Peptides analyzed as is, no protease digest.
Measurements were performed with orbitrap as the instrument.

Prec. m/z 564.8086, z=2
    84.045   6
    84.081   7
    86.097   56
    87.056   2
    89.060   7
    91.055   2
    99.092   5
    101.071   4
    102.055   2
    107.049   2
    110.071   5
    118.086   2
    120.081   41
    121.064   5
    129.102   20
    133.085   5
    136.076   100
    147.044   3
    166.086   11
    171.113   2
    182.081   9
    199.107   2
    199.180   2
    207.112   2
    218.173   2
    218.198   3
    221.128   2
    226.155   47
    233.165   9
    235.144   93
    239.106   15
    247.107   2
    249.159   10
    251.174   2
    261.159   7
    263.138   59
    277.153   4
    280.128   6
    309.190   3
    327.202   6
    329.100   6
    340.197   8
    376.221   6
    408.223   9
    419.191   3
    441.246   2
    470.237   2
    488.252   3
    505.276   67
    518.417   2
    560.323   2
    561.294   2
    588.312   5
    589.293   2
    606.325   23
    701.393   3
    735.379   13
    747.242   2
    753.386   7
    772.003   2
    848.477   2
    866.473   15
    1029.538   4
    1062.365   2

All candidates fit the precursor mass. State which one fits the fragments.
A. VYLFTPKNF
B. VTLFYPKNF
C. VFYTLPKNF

VYLFTPKNF (A).

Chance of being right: 0.99
Assignments: 166.086 (y1), 280.128 (y2), 408.223 (y3), 505.276 (y4), 606.325 (y5), 753.386 (y6), 866.473 (y7), 1029.538 (y8), 263.138 (b2), 376.221 (b3), 488.252 (y4-NH3), 588.312 (y5-H2O), 589.293 (y5-NH3), 735.379 (y6-H2O), 235.144 (a2), 171.113 (internal-TP-CO), 199.107 (internal-TP), 226.155 (internal-PK), 233.165 (internal-LF-CO), 249.159 (internal-YL-CO), 261.159 (internal-LF), 277.153 (internal-YL), 309.190 (internal-TPK-H2O), 327.202 (internal-TPK), 340.197 (internal-PKN), 441.246 (internal-TPKN), 84.081 (Imm-K-NH3), 86.097 (Imm-L/I), 87.056 (Imm-N), 120.081 (Imm-F), 136.076 (Imm-Y)